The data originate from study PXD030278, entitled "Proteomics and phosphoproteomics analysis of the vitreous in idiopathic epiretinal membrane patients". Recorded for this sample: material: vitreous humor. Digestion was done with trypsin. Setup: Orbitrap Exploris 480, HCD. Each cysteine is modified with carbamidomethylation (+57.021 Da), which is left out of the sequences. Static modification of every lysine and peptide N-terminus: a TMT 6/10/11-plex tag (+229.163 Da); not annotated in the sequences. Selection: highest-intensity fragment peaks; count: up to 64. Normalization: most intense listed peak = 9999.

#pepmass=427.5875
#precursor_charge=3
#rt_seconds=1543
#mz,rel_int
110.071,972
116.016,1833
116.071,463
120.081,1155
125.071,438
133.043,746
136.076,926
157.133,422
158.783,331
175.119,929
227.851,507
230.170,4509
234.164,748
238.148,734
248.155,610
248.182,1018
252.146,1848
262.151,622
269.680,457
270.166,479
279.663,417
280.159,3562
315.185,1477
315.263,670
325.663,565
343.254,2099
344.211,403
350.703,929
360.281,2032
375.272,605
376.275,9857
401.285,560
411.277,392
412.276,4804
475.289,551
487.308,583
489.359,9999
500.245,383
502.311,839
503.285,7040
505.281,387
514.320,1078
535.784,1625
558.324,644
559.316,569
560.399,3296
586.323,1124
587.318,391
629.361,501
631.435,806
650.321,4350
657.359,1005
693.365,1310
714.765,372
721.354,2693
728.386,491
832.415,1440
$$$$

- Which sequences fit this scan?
  LCM[Oxidation]AALK
Confidence: 99%

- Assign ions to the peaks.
  376.275 (y1), 489.359 (y2), 560.399 (y3), 631.435 (y4), 343.254 (b1), 503.285 (b2), 650.321 (b3), 721.354 (b4), 586.323 (b3-CH4SO), 657.359 (b4-CH4SO), 315.263 (a1), 475.289 (a2), 693.365 (a4), 133.043 (immonium C(cam)), 230.170 (whole tag)

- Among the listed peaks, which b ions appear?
  b1, b2, b3 and b4.

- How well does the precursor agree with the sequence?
  Calc. m/z 427.5872, error +0.7 ppm.

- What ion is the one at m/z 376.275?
  m/z: 376.275 | Ion: y1 | Description: the last residue (K), charge 1+

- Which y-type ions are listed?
  y1, y2, y3 and y4.